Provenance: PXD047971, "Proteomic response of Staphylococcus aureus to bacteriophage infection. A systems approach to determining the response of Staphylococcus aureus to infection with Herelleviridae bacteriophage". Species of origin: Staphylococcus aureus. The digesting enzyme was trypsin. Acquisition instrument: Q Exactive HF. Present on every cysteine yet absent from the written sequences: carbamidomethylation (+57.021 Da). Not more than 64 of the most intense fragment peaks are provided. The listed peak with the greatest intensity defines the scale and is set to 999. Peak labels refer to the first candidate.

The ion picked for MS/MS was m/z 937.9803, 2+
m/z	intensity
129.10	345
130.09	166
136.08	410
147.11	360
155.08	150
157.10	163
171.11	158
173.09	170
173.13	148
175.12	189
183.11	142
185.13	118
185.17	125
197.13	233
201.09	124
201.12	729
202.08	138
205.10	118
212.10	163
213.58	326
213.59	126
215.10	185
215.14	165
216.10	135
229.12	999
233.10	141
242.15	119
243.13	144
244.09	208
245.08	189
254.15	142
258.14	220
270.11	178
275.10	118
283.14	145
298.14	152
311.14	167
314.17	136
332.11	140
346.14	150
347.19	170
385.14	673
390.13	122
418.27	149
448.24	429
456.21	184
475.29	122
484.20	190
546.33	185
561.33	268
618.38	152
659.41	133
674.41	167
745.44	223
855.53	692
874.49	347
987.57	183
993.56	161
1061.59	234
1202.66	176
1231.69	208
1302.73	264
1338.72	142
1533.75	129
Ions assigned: y_1 +K (147.11), y_3 +AE (347.19), y_4 +T (448.24), y_5 +L (561.33), y_6 +L (674.41), y_7 +A (745.44), y_8 +E (874.49), y_9 +L (987.57), y_11 +SQ (1202.66), y_14 +SDE (1533.75), b_2 +VE (229.12), y_1-H2O (129.10), y_1-NH3 (130.09), y_2-H2O (258.14), a_2 (201.12), internal LEA (314.17), internal SDE (332.11)
Assignment: VEISDESQLEALLTAEK - 0.50; else VEISDESQIEALLTAEK - 0.50
The sequence fits with Ile and with Leu.